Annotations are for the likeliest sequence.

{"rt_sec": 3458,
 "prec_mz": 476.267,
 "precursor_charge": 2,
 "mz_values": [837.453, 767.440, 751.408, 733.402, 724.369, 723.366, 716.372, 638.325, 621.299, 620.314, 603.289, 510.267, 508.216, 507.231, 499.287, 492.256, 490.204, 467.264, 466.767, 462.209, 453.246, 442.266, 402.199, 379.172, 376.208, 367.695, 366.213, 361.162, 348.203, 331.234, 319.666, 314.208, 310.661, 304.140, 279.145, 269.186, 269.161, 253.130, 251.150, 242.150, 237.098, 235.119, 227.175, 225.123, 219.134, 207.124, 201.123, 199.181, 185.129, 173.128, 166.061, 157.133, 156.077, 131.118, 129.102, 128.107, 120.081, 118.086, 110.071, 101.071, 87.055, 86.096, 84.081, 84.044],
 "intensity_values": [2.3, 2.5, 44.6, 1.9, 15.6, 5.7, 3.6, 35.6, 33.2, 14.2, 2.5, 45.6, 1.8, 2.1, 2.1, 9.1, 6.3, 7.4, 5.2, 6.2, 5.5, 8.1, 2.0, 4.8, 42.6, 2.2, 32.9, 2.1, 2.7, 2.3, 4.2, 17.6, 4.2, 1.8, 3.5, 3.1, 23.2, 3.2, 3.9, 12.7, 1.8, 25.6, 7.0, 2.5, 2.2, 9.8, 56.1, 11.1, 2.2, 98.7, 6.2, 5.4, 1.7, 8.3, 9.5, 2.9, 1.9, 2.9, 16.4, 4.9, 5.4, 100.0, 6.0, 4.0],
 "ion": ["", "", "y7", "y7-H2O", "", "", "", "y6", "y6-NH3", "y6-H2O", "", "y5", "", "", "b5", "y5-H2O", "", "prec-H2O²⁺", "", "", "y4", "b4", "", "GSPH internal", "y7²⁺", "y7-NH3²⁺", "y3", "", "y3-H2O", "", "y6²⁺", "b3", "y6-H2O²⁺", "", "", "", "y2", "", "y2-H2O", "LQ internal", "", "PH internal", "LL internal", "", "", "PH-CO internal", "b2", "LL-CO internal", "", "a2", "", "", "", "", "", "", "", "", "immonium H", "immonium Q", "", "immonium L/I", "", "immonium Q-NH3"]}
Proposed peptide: SLLQGSPHL
How sure: secure, 99%
Other candidates: n/a
Modifications: none | Molecular formula: C42H70N12O13 | Calculated mass: 950.5185 Da | Intensity explained: 84% | Cleavages seen: 6 of 8 | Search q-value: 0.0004 | Organism: Homo sapiens | Stretches of unproven order: S1-L2, H8-L9

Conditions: The sample comes from Homo sapiens. Recorded for this sample: run type: fraction series; strain: SK-N-MC expressing HLA-A*02:01; material: cells; health: Ewing sarcoma; treatment: interferon gamma; dose: 100 IU/mL; time: 24 h; extract: HLA class I peptides (bb7.2 immunoprecipitation); fraction: 10. Protease: none. Setup: Orbitrap Fusion, HCD.